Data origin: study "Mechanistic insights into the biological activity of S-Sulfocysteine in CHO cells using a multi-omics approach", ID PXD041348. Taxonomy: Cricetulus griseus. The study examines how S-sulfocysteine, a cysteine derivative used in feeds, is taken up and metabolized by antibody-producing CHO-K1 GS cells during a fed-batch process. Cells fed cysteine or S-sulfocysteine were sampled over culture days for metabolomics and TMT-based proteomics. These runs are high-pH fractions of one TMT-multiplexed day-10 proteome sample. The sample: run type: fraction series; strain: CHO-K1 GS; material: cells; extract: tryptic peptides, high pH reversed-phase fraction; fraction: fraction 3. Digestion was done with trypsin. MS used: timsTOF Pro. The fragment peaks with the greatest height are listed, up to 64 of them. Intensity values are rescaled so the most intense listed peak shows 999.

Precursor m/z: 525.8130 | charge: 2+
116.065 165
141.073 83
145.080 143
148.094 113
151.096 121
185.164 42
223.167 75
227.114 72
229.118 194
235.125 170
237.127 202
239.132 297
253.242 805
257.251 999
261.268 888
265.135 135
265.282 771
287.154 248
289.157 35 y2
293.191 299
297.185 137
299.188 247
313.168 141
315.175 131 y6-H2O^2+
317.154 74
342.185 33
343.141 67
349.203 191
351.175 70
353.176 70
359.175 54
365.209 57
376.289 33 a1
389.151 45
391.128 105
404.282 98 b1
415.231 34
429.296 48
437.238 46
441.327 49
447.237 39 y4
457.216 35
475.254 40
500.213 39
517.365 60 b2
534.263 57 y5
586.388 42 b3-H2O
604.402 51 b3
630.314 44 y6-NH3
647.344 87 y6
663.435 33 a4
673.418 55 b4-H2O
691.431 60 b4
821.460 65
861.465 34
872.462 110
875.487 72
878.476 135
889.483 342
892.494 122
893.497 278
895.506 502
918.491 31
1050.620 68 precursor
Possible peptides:
#1 (+304.21)-VISSANR: 90%
Chemical formula: C38[13C]7H80N12[15N]2O14
Intensity explained: 9%
Bond coverage: 5 of 6
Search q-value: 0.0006
Observed mass: 1049.611 Da
Stretches of unproven order: N6-R7